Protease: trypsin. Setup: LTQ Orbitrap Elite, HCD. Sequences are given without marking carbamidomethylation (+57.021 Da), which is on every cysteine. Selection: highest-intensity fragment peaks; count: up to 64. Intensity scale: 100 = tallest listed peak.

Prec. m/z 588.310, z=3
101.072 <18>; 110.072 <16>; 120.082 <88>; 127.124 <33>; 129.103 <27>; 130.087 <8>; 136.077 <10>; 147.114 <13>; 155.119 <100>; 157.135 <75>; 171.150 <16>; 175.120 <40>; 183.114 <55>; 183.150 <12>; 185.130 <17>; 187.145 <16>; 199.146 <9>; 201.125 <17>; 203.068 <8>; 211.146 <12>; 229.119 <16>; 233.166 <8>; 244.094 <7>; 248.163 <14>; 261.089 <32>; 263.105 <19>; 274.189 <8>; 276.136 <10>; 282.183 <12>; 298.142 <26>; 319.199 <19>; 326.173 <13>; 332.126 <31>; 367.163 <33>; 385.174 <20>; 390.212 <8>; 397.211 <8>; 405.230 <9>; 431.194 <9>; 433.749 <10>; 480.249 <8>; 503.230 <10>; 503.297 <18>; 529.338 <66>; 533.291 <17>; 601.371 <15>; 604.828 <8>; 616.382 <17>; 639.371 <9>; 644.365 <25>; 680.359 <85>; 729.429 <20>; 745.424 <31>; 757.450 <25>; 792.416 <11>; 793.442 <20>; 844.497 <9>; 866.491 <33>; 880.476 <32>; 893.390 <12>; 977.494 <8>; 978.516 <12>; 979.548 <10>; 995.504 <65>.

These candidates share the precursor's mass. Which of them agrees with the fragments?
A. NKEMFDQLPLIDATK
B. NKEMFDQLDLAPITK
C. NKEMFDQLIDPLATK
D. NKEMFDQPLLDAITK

C, NKEMFDQLIDPLATK.

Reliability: 0.98
Assignments: {"147.114": "y1", "248.163": "y2", "319.199": "y3", "529.338": "y5", "644.365": "y6", "757.450": "y7", "503.230": "b4", "893.390": "b7", "129.103": "y1-H2O", "130.087": "y1-NH3", "101.072": "imm Q", "120.082": "imm F"}